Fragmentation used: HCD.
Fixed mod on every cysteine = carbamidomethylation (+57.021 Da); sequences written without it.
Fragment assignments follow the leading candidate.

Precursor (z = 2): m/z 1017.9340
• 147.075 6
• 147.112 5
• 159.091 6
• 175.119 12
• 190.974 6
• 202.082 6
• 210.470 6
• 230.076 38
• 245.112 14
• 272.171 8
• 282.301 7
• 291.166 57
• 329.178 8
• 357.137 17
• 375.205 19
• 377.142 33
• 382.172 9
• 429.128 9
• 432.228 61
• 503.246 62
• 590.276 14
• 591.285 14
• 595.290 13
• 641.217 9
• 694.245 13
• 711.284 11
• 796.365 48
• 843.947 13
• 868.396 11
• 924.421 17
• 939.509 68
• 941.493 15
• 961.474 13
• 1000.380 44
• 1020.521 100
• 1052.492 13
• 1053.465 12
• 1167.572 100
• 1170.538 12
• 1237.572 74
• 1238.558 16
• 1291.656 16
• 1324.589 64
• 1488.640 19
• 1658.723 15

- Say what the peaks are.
  1237.572 → y11
1324.589 → y12
432.228 → y4
796.365 → y7
230.076 → b2
377.142 → b3
375.205 → y3
924.421 → y8
1658.723 → y15
595.290 → y5
1052.492 → y9
694.245 → b6-NH3
711.284 → b6
202.082 → a2
147.112 → y1

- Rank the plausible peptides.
  NDFGNYSGQQQSNYGPMK 99%

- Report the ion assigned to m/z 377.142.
  That peak, m/z 377.142, is b3: the first 3 residues (NDF), charge 1+.